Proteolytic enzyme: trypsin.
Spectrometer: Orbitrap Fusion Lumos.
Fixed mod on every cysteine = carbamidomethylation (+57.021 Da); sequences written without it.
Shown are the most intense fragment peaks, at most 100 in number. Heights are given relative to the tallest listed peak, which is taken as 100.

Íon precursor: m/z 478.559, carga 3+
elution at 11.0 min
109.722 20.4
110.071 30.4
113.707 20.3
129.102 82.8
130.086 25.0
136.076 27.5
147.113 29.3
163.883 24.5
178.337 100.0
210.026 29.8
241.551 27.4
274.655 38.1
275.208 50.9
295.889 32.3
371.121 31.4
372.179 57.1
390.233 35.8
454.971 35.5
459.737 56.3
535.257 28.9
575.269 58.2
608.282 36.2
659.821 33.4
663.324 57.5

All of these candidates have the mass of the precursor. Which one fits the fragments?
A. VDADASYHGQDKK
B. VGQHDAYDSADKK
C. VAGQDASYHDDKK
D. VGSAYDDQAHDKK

Choice B (VGQHDAYDSADKK). How many b and y ions match? 3 for A, 7 for B, 3 for C and 3 for D.

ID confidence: confident, 99%
Explained peaks: 147.113 -> y(1), 275.208 -> y(2), 390.233 -> y(3), 274.655 -> y(5)++, 663.324 -> y(6), 575.269 -> y(10)++, 608.282 -> b(6), 130.086 -> y(1)-NH3, 129.102 -> a(2), 110.071 -> imm. H, 136.076 -> imm. Y